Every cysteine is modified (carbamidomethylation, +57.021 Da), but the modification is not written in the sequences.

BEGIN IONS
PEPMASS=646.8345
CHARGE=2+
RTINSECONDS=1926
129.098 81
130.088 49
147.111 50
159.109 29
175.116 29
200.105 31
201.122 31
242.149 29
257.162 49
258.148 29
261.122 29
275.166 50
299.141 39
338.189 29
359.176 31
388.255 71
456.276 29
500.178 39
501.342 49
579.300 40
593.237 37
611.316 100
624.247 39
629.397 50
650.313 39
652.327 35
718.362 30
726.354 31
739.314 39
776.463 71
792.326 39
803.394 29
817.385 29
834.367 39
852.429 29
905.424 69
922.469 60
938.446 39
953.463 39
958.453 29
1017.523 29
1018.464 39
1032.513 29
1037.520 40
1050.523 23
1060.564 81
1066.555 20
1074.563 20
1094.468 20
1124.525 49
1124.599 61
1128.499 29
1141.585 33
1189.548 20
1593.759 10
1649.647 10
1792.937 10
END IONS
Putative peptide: APSNM(ox)FQIIQK
Conf.: secure
Modified residues: oxidation on M5
Bonds covered: 7 of 10
Stretches of unproven order: P2-M5
Fragment ions:
  130.088 y1-NH3
  147.111 y1
  257.162 y2-H2O
  258.148 y2-NH3
  275.166 y2
  388.255 y3
  500.178 b5-NH3
  501.342 y4
  593.237 internal PSNM(ox)F
  611.316 y10^2
  629.397 y5
  776.463 y6
  792.326 b7
  905.424 b8

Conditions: organism=Cyprinus carpio. Recorded for this sample: material: skin mucus; treatment: Ichthyophthirius multifiliis exposure by cohabitation; time: 1 day post-exposure; group: exposed 1 day. Proteins were proteolysed with trypsin. MS/MS acquired on TripleTOF 5600.